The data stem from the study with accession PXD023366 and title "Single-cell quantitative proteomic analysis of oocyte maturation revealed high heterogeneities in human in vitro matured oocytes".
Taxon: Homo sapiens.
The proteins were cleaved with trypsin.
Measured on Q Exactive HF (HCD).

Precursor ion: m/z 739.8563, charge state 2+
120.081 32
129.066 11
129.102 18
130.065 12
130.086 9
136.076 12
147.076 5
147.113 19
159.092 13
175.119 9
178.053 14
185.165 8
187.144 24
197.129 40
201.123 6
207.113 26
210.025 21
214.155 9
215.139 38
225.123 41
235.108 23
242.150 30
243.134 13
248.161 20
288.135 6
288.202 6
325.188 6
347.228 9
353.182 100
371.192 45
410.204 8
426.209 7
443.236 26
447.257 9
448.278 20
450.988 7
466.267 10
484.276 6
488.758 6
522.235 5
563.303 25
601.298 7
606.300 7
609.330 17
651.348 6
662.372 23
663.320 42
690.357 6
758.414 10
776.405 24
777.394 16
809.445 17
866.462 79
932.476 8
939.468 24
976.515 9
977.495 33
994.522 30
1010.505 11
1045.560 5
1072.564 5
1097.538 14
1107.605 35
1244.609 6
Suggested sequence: SFFSAYLGYPGNR
Confidence: high, 99%
Other candidates: -
Modified residues: none
Calculated mass: 1477.6990 Da
Source protein: Bcl-2-like protein 10 (BCL2L10, Q9HD36)
Location: 62-74
Precursor neutral mass: 1477.698 Da
Stretches of unproven order: S1-F2, P10-N12
Peaks accounted for: [(120.081, "imm. F"), (136.076, "imm. Y"), (175.119, "y_1"), (207.113, "a_2"), (235.108, "b_2"), (426.209, "y_4-17"), (443.236, "y_4"), (522.235, "b_5-18"), (606.300, "y_5"), (663.320, "y_6"), (776.405, "y_7"), (939.468, "y_8"), (1010.505, "y_9"), (1097.538, "y_10"), (1244.609, "y_11")]